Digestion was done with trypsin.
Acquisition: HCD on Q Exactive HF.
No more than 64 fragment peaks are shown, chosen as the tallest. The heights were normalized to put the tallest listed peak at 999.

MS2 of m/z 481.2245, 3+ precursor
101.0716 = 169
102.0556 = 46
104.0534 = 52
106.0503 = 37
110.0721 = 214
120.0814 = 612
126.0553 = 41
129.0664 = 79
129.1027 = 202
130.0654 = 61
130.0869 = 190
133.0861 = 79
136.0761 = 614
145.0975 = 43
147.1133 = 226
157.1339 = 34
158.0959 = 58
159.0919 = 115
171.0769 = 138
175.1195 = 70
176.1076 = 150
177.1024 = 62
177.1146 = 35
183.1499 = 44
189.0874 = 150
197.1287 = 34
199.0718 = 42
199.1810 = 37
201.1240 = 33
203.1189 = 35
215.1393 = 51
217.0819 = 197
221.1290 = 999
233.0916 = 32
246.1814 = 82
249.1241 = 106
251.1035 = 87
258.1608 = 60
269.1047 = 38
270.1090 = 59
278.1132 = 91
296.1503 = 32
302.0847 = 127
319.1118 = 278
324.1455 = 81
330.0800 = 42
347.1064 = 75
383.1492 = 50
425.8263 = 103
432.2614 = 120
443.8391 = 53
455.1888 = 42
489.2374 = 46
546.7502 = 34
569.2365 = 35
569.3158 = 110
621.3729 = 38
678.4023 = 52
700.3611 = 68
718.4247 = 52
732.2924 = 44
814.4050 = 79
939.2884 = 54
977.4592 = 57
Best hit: TFTDYNMHWVK
Certainty: high, 99%
Modifications: none | Chemical formula: C67H92N16O18S | Monoisotopic mass: 1440.6496 Da | Mass error: +1.4 ppm | Intensity explained: 65% | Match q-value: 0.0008
Peak labels:
104.0534,Imm-M
110.0721,Imm-H
120.0814,Imm-F
129.1027,y1-H2O
130.0869,y1-NH3
136.0761,Imm-Y
147.1133,y1
159.0919,Imm-W
189.0874,int(TD-CO)
199.0718,int(TD-H2O)
217.0819,int(TD)
221.1290,a2
246.1814,y2
249.1241,b2
269.1047,int(MH)
278.1132,int(YN)
296.1503,int(HW-CO)
324.1455,int(HW)
383.1492,int(NMH)
432.2614,y3
455.1888,int(MHW)
489.2374,y7++
546.7502,y8++
569.3158,y4
700.3611,y5
814.4050,y6
977.4592,y7